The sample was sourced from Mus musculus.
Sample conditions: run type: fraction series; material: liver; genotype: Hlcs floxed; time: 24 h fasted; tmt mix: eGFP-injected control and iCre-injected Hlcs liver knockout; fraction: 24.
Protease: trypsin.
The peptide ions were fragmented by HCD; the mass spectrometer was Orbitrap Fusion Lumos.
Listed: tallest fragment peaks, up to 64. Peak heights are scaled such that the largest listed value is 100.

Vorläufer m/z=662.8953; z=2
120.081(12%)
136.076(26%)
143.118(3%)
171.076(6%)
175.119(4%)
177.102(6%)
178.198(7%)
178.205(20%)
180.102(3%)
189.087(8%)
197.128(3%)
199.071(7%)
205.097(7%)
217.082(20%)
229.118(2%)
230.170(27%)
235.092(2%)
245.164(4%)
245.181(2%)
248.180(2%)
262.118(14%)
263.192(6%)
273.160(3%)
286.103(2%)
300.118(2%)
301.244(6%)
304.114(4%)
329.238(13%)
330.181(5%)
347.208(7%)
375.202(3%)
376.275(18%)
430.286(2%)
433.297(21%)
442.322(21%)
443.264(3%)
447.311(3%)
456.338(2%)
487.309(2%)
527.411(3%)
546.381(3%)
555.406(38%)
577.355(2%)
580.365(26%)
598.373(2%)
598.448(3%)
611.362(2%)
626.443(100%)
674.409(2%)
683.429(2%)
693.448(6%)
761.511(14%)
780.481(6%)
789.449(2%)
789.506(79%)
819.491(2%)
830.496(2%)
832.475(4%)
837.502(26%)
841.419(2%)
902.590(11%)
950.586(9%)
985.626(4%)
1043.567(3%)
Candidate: GFGLLGSIFGK(tmt) (0.99)
Molecular formula: C61[13C]4H102N13[15N]O15; Theoretical neutral mass: 1323.7754 Da; Precursor error: +0.5 ppm; Intensity explained: 29%; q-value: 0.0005; Protein's organism: Mus musculus; Observed mass: 1323.776 Da
Assigned peaks: Imm-F 120.081; a2 177.102; b2 205.097; tag ion 230.170; b3 262.118; a4 347.208; b4 375.202; y1 376.275; y2 433.297; y3 580.365; y4 693.448; y5 780.481; y6-H2O 819.491; y6 837.502; y7 950.586